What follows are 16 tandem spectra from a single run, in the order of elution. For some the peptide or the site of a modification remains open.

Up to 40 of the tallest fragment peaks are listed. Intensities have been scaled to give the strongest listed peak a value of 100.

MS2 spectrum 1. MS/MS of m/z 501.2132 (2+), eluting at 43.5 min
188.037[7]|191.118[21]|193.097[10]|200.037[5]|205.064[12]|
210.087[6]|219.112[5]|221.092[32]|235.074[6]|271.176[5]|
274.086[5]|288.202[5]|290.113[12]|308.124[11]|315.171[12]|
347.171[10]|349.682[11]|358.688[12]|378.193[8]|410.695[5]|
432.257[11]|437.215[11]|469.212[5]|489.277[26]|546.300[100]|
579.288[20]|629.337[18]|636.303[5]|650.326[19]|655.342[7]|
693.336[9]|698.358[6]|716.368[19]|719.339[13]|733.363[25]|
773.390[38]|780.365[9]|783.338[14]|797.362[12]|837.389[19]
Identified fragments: y5 579.288; y6 650.326; y7 797.362; b2 205.064; y7-CH4SO 733.363; precursor-CH4SO(2+) 469.212
Ranking:
#1 GM[Oxidation]M[Oxidation]AGFAER [0.90]
Monoisotopic mass: 1000.4106 Da; Explained intensity: 16%; Bonds covered: 3 of 8; Taxon: Chlorobaculum tepidum

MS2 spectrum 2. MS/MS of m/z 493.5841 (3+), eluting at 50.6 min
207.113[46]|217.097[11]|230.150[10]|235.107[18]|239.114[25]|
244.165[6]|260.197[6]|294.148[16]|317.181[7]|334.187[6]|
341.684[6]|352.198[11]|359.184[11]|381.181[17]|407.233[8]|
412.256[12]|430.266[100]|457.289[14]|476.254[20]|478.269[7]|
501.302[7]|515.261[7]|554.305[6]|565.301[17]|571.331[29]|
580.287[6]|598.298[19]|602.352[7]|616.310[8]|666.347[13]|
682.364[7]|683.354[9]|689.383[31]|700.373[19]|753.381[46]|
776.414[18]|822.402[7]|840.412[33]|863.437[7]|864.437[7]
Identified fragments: y2 244.165; y4 457.289; y5 571.331; y6 700.373; y7 863.437; b2 239.114; b3 352.198; b4 515.261; b5 616.310; y5-NH3 554.305; y6-H2O 682.364; y6-NH3 683.354; y6-H2O(2+) 341.684; b3-H2O 334.187; b5-H2O 598.298; b6-H2O(2+) 381.181; y7 M+1 864.437
Ranking:
#1 HTIYTYENGRPK [0.99]
Monoisotopic mass: 1477.7314 Da; Explained intensity: 31%; Bonds covered: 8 of 11; Taxon: Chlorobaculum tepidum
Likely co-fragmented peptide: FSSTSAM[Oxidation]IK (2+, m/z 494.24): b2 235.107; y2 260.197; y3 407.233; y4 478.269; y5 565.301; y6 666.347; y7 753.381; y8 840.412

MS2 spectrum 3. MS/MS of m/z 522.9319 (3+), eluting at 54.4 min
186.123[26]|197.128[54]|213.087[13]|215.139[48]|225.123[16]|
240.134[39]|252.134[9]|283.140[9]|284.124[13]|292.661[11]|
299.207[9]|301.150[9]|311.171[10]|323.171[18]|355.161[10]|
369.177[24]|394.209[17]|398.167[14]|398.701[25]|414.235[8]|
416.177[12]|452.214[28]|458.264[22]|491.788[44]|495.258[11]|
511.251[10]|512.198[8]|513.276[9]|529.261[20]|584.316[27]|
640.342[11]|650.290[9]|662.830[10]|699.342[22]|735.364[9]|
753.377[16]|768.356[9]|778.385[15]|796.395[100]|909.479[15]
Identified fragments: y5 513.276; y6 584.316; y6(2+) 292.661; y7 699.342; y8 796.395; y8(2+) 398.701; y9 909.479; y13(2+) 662.830; y8-H2O 778.385; b2-H2O 225.123; b5-H2O 512.198; b7-H2O 753.377; a2 215.139; internal-GK 186.123; internal-PD 213.087; internal-PDA 284.124; internal-GKI 299.207; internal-DGK 301.150; internal-DGKI 414.235; internal-DDGK 416.177
Ranking:
#1 ELDDGKIPDAGHTAK [0.90]
Monoisotopic mass: 1565.7686 Da; Explained intensity: 52%; Bonds covered: 6 of 14; Taxon: Chlorobaculum tepidum

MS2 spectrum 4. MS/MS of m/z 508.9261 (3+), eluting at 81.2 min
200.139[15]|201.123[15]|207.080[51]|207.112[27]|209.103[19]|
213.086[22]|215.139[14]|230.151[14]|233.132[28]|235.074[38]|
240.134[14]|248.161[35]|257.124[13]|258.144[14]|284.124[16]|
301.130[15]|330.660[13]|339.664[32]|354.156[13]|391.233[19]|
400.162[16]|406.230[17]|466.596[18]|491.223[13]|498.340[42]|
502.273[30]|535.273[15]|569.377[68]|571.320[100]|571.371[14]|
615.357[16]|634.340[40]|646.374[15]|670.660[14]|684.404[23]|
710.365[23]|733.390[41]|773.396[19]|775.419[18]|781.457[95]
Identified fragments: y2 248.161; y6 646.374; y7 775.419; y2-H2O 230.151; a2 233.132
Ranking:
#1 M[Oxidation]IDKM[Oxidation]VEDGILTK [0.90]
Monoisotopic mass: 1523.7575 Da; Explained intensity: 10%; Bonds covered: 3 of 12; Taxon: Chlorobaculum tepidum
Likely co-fragmented peptide: M[Oxidation]SPDAPIIR (2+, m/z 508.27): b2 235.074; y4 498.340; y5 569.377; y6 684.404; y7 781.457

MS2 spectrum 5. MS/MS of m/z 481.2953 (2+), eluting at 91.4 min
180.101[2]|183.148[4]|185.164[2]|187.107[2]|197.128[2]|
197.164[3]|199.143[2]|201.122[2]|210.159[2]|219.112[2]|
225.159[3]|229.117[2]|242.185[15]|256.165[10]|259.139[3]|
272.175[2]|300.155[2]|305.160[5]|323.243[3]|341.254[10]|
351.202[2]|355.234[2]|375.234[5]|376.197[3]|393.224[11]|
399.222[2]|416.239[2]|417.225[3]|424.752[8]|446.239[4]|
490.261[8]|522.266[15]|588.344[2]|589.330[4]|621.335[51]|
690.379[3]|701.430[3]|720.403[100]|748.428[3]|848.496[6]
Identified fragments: y3 393.224; y4 522.266; y5 621.335; y6 720.403; y7 848.496; y7(2+) 424.752; b2 242.185; b3 341.254; y2-NH3 305.160; y3-NH3 376.197; y7-NH3(2+) 416.239; b2-NH3 225.159; b3-H2O 323.243; internal-VV 199.143; internal-VE-CO 201.122; internal-AF 219.112; internal-VE 229.117; internal-VEA 300.155; internal-VVEA 399.222
Ranking:
#1 LKVVEAFR [0.99]
Monoisotopic mass: 960.5757 Da; Explained intensity: 78%; Bonds covered: 5 of 7; Taxon: Chlorobaculum tepidum

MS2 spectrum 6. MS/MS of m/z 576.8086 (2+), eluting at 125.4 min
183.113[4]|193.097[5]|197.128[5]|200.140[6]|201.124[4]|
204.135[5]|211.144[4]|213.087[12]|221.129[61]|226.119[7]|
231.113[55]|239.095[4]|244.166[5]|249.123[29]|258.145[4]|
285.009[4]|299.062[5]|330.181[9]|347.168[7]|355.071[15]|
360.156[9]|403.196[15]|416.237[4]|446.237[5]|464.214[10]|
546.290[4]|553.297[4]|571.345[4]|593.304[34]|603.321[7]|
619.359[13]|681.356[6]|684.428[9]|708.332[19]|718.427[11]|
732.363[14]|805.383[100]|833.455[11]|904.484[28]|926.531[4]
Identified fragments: y5 619.359; y6 718.427; y7 833.455; y8 904.484; b2 249.123; b2-H2O 231.113; a2 221.129
Ranking:
#1 TFADVTMIVR [0.90]
Monoisotopic mass: 1151.6009 Da; Explained intensity: 37%; Bonds covered: 4 of 9; Taxon: Chlorobaculum tepidum
Likely co-fragmented peptide: FTVPDFVGDR (2+, m/z 576.79): y3 347.168; y4 446.237; y5 593.304; y6 708.332; y7 805.383

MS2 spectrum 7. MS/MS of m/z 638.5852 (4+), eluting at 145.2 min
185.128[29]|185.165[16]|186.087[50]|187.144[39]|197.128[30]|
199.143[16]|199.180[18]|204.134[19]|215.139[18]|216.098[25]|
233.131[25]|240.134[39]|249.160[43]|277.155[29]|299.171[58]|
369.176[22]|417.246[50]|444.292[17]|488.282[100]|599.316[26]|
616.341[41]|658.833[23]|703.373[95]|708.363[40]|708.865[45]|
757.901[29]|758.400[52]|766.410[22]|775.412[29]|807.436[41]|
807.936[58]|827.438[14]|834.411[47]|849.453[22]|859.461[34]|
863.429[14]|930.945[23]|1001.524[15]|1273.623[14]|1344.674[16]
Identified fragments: y3 417.246; y4 488.282; y5 616.341; y6 703.373; y7 834.411; y16(2+) 863.429; b14(2+) 775.412; b16(2+) 859.461; y5-NH3 599.316; b2-H2O 240.134; b3-H2O 369.176; b14-H2O(2+) 766.410
Ranking:
#1 EKEVLINVLAHTDSPAMSQALER [0.90]
Monoisotopic mass: 2550.3112 Da; Explained intensity: 39%; Bonds covered: 7 of 22; Taxon: Chlorobaculum tepidum

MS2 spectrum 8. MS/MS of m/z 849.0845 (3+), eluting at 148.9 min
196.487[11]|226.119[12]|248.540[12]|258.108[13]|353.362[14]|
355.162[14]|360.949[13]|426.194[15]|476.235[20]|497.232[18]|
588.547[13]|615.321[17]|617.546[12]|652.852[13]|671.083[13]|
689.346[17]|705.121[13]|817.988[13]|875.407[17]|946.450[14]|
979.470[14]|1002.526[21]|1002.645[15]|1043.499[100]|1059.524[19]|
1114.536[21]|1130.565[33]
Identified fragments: y4 476.235; y7 689.346; y9 875.407; y10 946.450; y11 1043.499; y12 1114.536; b12 1059.524; b13 1130.565; internal-PAG 226.119; internal-AGE 258.108; internal-PAGE 355.162; internal-PAGEAA 497.232
Ranking:
#1 FGVSAAPAVMAGAVMAAPAGEAAAAEEK [0.90]
Monoisotopic mass: 2544.2352 Da; Explained intensity: 59%; Bonds covered: 8 of 27; Taxon: Chlorobaculum tepidum

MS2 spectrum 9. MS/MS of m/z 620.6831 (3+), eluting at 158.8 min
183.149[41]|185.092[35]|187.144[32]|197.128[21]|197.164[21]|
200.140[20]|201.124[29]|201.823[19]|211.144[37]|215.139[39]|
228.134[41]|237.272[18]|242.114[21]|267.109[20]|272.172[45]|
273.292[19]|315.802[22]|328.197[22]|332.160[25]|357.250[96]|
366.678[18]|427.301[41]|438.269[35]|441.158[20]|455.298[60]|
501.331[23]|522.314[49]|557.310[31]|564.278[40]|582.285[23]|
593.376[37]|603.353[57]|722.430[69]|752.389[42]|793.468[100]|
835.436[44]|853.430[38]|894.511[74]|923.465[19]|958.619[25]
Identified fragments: y2 272.172; y4 522.314; y6 722.430; y7 793.468; y8 894.511; b2 267.109; b5 582.285; b7 752.389; b8 853.430; b5-H2O 564.278; b8-H2O 835.436
Ranking:
#1 HETITIGTLTASLIHPR [0.99]
Monoisotopic mass: 1859.0265 Da; Explained intensity: 37%; Bonds covered: 9 of 16; Taxon: Chlorobaculum tepidum

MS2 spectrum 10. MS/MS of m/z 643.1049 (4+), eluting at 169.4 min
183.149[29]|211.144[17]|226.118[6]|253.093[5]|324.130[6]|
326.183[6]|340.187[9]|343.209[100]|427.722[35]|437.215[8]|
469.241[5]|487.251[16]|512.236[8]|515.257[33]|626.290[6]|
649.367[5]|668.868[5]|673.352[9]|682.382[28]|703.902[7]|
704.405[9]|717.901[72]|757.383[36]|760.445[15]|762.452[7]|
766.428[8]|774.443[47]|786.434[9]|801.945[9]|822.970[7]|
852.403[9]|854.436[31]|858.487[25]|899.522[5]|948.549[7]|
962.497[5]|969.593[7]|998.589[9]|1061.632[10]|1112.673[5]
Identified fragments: y3 343.209; y5 515.257; y7 757.383; y8 854.436; y8(2+) 427.722; b5 487.251; b7 673.352; b8 786.434; b9 899.522; b10 998.589; b13(2+) 682.382; b14(2+) 717.901; b15(2+) 774.443; b16(2+) 822.970; b17(2+) 858.487; y3-NH3 326.183; y6-H2O 626.290; b5-H2O 469.241; internal-IP-CO 183.149; internal-IP 211.144; internal-HD 253.093; internal-HDA 324.130; internal-PLE 340.187; internal-LHDA 437.215; internal-PLEGD 512.236
Ranking:
#1 SGDKVSVILVLHDAIPAPLEGDPAR [0.99]
Monoisotopic mass: 2568.3912 Da; Explained intensity: 83%; Bonds covered: 13 of 24; Taxon: Chlorobaculum tepidum

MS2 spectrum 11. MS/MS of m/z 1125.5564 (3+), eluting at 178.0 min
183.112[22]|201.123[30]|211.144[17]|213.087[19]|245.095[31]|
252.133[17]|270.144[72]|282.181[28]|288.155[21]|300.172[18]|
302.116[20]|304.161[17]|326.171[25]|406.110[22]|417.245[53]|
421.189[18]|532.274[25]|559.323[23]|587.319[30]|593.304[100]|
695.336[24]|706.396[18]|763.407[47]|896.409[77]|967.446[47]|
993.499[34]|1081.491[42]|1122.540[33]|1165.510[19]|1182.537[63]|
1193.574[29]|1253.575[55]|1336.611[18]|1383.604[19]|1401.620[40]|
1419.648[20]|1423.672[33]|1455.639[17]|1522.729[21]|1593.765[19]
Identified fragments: y5 593.304; y6 706.396; y7 763.407; y9 993.499; y10 1122.540; y11 1193.574; y13 1423.672; y14 1522.729; y15 1593.765; b14 1401.620; b14-H2O 1383.604; internal-PIA 282.181
Ranking:
#1 WSQGEAGATVLDGEPIAVAVTEAETEGLPSSFR [0.90]
Monoisotopic mass: 3373.6314 Da; Explained intensity: 33%; Bonds covered: 10 of 32; Taxon: Chlorobaculum tepidum

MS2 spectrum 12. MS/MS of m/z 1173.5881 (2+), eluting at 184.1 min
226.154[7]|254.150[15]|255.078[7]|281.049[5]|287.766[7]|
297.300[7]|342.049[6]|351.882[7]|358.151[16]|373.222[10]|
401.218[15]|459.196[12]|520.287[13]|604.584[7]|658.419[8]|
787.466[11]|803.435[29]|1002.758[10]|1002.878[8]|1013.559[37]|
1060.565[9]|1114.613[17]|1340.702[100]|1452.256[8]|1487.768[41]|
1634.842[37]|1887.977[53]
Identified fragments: y6 658.419; y7 787.466; y9 1013.559; y10 1114.613; y12 1340.702; y13 1487.768; y14 1634.842; y17 1887.977; b3 358.151; b4 459.196; internal-PGV 254.150; internal-PGVF 401.218
Ranking:
#1 NGWTPGVFFPETPEEVASLLR [0.90]
Monoisotopic mass: 2345.1692 Da; Explained intensity: 72%; Bonds covered: 9 of 20; Taxon: Chlorobaculum tepidum

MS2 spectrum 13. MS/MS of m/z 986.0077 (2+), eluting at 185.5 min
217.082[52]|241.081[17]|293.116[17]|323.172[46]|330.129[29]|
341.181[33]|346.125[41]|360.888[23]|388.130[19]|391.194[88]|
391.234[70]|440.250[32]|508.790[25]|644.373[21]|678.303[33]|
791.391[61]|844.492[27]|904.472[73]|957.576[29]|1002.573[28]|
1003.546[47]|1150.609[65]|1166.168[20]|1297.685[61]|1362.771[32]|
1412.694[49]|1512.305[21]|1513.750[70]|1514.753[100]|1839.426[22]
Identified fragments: y3 391.194; y6 678.303; y7 791.391; y8 904.472; y9 1003.546; y10 1150.609; y11 1297.685; y12 1412.694; y13 1513.750; b4-H2O 341.181; b5-H2O 440.250; internal-TD 217.082; y13 M+1 1514.753
Ranking:
#1 GLTSVTDFFVIITADSER [0.99]
Monoisotopic mass: 1969.9997 Da; Explained intensity: 61%; Bonds covered: 9 of 17; Taxon: Chlorobaculum tepidum

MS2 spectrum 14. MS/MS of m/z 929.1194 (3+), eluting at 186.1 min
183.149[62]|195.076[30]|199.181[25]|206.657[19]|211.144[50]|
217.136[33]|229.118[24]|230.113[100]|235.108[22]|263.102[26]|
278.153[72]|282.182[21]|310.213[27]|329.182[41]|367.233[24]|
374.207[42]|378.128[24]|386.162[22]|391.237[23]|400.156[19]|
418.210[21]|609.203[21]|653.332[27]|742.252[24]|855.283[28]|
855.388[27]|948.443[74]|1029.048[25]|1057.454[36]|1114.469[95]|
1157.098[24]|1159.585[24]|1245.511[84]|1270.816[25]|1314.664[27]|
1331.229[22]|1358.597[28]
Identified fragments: y2 278.153; y3 391.237; y5 653.332; y7 855.388; y9 1057.454; y10 1114.469; y11 1245.511; y12 1358.597; b2 230.113; b3 329.182; b9 948.443; b13 1314.664; y3-NH3 374.207; internal-PL-CO 183.149; internal-PL 211.144; internal-DI 229.118; internal-SF 235.108; internal-FD 263.102; internal-APL 282.182; internal-PLV 310.213; internal-PLVG 367.233; internal-DFD 378.128
Ranking:
#1 TQVSFDAQAPLVGILMGSDSDFDIMK [0.90]
Monoisotopic mass: 2784.3350 Da; Explained intensity: 73%; Bonds covered: 12 of 25; Taxon: Chlorobaculum tepidum

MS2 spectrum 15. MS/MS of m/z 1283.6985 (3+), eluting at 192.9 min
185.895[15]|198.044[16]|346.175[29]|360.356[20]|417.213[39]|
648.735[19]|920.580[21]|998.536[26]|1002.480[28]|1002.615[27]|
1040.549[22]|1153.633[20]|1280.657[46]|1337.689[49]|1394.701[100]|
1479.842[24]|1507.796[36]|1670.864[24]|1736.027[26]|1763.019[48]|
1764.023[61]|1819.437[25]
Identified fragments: y11 1280.657; y12 1337.689; y13 1394.701; y14 1507.796; y15 1670.864; b13 1479.842; b16 1763.019; internal-PTF 346.175; internal-PTFA 417.213; b16 M+1 1764.023
Ranking:
#1 FSPNVILRPIVQDAVLPTFAYIGGPGEISYLAQFR [0.60]

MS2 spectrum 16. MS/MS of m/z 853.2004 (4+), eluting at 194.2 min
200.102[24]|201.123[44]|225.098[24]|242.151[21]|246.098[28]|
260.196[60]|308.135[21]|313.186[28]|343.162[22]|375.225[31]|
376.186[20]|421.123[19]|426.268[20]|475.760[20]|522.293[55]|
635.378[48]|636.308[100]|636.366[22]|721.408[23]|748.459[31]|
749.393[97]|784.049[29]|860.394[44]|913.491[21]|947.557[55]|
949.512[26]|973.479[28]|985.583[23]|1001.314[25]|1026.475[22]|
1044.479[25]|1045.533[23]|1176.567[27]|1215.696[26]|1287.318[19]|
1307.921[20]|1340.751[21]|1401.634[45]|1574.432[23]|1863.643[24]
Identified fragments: y2 260.196; y3 375.225; y4 522.293; y5 635.378; y6 748.459; y8 947.557; b2 225.098; b7 636.308; b8 749.393; b10 949.512; b22(3+) 784.049; b3-H2O 308.135; internal-AQ 200.102; internal-IS 201.123; internal-QL 242.151; internal-LAQ 313.186; internal-STPG 343.162; internal-IFD 376.186; internal-LAQL 426.268
Ranking:
#1 HSTPGVGLISPPPHHDIYSIEDLAQLIFDLK [0.90]
Monoisotopic mass: 3408.7718 Da; Explained intensity: 59%; Bonds covered: 11 of 30; Taxon: Chlorobaculum tepidum

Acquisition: The origin of the sample is Chlorobaculum tepidum TLS. Peptides were generated by digestion with trypsin. The technique used to fragment the peptides was HCD.